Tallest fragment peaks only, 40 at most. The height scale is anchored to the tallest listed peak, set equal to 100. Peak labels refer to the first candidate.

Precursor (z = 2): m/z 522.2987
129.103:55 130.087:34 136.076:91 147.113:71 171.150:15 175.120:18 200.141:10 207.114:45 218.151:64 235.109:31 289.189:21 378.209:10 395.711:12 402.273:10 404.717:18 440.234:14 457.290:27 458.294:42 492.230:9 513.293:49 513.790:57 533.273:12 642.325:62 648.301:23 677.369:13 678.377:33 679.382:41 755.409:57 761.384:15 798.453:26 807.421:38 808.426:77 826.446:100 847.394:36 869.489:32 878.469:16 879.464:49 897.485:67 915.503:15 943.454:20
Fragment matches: y1 147.113 | y2 218.151 | y3 289.189 | y4 402.273 | b5 642.325 | b6 755.409 | b6++ 378.209 | b7 826.446 | b8 897.485 | y1-H2O 129.103 | y1-NH3 130.087 | y2-H2O 200.141 | a7 798.453 | a8 869.489 | precursor-H2O++ 513.293 | precursor-NH3++ 513.790
Best match: QRVEELAAK, probability 99%
Modified residues: none | Precursor error: +5.5 ppm | Matched intensity: 51% | Cleavages seen: 4 of 8 | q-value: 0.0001 | From protein: NADH-quinone oxidoreductase (DEACI_0889, A0A8S0WHH3) | Order not fixed by the main ion series: Q1-E5

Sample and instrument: Sample origin: Acididesulfobacillus acetoxydans. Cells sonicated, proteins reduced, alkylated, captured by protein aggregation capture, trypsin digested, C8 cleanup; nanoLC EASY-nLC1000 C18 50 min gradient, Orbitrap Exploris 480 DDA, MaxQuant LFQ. Experimental condition: strain: DSM 29876; material: cells; medium: anoxic basal medium with glycerol and yeast extract; time: mid-exponential phase; treatment: nitrate as electron acceptor (20 mM nitrate). Peptides were generated by digestion with trypsin. How were the spectra acquired? On Orbitrap Exploris 480, using HCD.